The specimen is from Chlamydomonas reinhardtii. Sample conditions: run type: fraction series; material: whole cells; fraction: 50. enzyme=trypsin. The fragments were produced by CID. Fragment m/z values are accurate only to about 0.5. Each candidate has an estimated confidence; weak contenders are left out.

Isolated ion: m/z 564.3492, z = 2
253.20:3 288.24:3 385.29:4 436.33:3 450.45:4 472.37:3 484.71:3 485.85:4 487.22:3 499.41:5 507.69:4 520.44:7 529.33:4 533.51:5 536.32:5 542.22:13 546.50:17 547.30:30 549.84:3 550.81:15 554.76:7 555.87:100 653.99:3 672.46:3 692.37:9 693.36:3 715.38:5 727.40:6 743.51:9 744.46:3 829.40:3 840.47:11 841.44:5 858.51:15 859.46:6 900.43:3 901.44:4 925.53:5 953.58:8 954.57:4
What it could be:
#1 LRDASIAIIR (prob. 99%)
PTMs: none
Elemental formula: C49H90N16O14
Explained intensity: 22%
Bonds covered: 7 of 9
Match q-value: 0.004
From protein: Carbamoyl phosphate synthase arginine-specific large chain, chloroplastic (CHLRE_08g358580v5, A0A2K3DGA4)
Observed mass: 1126.684 Da
Order not fixed by the main ion series: L1-R2, S5-I6
Fragment ions: y2 (288.24); y4 (472.37); y6 (672.46); y7 (743.51); y8 (858.51); b3 (385.29); b7 (727.40); b8 (840.47); b9 (953.58); b2-NH3 (253.20); y7 iso1 (744.46); y8 iso1 (859.46); b9 iso1 (954.57)